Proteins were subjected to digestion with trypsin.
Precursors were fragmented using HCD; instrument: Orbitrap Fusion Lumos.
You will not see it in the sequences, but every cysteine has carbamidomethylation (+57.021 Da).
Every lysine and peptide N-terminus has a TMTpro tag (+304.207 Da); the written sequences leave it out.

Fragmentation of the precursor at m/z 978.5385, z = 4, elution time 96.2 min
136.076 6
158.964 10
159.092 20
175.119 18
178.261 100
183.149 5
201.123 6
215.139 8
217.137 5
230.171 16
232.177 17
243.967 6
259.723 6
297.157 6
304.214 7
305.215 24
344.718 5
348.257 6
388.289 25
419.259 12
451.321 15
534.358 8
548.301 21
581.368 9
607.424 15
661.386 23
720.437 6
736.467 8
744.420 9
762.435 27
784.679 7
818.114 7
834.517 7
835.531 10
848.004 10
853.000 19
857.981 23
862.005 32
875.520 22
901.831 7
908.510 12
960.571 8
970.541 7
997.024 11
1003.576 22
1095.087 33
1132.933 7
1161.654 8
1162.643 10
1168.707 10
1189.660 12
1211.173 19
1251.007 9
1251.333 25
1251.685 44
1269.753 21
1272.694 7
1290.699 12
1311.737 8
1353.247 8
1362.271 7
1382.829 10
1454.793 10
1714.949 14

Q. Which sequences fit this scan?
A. NEITLQWTKPVYDGGSMITGYIVEKR (confidence 0.90)

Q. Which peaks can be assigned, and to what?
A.
136.076,immonium Y
159.092,immonium W
175.119,y1
215.139,int IT
304.214,y2++
305.215,cleaved tag
419.259,b1
534.358,int TK
548.301,b2
607.424,y2
661.386,b3
720.437,int WTK
736.467,y3
744.420,b4-H2O
762.435,b4
835.531,y4
853.000,b9-H2O++
857.981,y13++
862.005,b9++
875.520,b5
997.024,y15++
1003.576,b6
1095.087,y17++
1161.654,a7
1168.707,y7
1189.660,b7
1269.753,y8
1272.694,b8-H2O
1290.699,b8
1353.247,y19-NH3++
1382.829,y9
1454.793,y20++
1714.949,y13

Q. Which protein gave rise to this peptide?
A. Titin (Ttn, A2ASS6), residues 25324 to 25349.

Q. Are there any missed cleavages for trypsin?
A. Total missed: 1 (after K25).

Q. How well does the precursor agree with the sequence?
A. theoretical_mz=978.5444; error=-6.0 ppm.

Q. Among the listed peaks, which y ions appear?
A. y1, y2, y3, y4, y7, y8, y9, y13, y15, y17 and y20.